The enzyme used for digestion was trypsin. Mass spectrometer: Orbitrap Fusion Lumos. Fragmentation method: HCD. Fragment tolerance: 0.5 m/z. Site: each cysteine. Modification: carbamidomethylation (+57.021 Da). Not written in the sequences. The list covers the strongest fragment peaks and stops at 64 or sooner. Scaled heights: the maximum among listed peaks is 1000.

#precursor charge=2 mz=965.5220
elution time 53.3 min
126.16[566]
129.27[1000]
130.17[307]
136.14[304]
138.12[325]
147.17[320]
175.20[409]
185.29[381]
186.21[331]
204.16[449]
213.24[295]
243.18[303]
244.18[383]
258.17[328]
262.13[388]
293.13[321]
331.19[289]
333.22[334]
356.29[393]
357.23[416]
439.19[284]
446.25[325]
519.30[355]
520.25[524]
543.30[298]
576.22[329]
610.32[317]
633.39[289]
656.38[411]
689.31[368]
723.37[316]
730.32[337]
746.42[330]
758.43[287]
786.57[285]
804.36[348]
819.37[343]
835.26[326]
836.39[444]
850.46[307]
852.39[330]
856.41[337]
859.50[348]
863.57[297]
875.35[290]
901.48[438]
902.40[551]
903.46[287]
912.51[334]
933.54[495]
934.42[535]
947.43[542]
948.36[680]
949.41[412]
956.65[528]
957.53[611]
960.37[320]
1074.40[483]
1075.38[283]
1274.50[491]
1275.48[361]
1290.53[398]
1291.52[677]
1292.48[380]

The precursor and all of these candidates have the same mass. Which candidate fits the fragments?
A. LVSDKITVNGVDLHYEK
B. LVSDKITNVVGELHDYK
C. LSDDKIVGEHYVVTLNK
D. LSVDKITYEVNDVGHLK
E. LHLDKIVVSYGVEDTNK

Candidate A: LVSDKITVNGVDLHYEK. In terms of matched b and y ions, the counts are 16 for A, 9 for B, 4 for C, 7 for D and 3 for E.

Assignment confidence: 99%
Fragment ions:
136.14: immonium Y
147.17: y1
213.24: b2
439.19: y3
543.30: b5
576.22: y4
656.38: b6
689.31: y5
758.43: y13^2
804.36: y6
856.41: b8
859.50: y15^2
956.65: precursor-H2O^2
960.37: y8
1074.40: y9
1075.38: y9 13C
1274.50: y11
1275.48: y11 13C